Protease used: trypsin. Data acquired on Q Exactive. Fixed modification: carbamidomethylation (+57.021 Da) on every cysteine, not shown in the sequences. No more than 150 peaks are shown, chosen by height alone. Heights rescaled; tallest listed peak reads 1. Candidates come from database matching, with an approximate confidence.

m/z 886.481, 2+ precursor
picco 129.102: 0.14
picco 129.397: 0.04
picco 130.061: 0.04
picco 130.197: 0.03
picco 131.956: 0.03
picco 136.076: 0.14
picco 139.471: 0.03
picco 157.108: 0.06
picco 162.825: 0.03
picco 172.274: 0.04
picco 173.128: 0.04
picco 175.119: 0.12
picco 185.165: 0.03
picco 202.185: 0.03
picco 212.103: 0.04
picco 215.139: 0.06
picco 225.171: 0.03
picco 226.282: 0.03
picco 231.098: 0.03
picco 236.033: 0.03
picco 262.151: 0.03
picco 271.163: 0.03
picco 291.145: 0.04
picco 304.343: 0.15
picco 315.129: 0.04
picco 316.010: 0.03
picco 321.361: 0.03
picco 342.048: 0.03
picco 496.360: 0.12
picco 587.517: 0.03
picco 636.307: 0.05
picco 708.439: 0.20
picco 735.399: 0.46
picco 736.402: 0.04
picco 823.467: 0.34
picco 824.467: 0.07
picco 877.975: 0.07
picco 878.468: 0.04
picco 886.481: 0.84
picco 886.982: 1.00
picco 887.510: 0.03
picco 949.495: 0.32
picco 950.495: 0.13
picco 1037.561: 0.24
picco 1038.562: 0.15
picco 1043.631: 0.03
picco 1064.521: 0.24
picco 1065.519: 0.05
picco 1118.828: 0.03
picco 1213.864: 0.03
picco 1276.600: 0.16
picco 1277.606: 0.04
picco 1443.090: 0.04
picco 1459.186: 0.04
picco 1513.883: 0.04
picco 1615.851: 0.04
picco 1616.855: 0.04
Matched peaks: no ion series assigned
Proposed sequence: no peptide assigned
Observed mass: 1770.947 Da